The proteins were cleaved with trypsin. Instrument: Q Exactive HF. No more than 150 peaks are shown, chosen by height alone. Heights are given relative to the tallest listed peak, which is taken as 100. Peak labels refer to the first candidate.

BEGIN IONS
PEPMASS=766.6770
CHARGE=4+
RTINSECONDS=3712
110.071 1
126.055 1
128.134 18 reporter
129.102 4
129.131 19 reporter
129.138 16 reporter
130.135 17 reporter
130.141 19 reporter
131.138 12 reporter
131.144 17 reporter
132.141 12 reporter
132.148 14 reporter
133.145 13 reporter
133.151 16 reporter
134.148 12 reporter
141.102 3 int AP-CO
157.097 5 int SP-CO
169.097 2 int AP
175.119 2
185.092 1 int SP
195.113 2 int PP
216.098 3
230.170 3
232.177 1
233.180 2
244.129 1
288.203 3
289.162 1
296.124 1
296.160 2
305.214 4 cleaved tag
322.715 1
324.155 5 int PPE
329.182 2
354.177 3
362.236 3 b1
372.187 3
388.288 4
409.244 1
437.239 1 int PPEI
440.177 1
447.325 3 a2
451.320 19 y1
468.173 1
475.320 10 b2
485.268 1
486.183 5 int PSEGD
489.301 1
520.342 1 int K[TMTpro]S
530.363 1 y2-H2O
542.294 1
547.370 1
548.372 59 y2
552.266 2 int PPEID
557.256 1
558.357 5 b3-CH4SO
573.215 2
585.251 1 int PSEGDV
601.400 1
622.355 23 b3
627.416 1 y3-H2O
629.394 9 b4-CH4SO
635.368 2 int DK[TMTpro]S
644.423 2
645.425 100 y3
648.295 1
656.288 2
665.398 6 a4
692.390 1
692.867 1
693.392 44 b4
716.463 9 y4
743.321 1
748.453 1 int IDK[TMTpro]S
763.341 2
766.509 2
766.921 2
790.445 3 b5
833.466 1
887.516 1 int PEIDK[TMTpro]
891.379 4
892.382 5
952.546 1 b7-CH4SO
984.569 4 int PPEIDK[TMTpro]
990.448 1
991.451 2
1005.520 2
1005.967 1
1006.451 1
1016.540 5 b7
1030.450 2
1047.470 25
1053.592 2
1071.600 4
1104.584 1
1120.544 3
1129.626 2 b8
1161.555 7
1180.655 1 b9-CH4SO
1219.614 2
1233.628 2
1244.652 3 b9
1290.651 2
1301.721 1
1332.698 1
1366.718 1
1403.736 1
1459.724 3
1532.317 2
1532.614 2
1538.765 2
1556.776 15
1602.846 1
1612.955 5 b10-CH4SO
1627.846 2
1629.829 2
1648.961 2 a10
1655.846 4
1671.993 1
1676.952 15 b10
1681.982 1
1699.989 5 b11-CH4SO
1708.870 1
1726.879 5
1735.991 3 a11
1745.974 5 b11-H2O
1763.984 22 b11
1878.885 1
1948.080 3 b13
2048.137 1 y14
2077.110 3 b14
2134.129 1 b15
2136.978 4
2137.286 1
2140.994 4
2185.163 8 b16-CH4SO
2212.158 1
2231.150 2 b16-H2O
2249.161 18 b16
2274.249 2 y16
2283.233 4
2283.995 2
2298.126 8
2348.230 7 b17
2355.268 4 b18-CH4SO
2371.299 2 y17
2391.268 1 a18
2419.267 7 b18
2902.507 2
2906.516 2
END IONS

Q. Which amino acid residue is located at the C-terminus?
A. Lysine (K).

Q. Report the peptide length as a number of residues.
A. Its length is 21 residues.

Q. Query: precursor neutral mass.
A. 3062.679 Da = 4 × (m/z − 1.00728).

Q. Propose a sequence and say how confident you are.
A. [TMTpro]-GIM[Oxidation]APPEIDK[TMTpro]SPSEGDVAPPK[TMTpro], probability 99%

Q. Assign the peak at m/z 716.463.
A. The peak at m/z 716.463 is y4: the last 4 residues (APPK), charge 1+.

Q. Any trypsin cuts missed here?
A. Yes: after K10 (1 in all).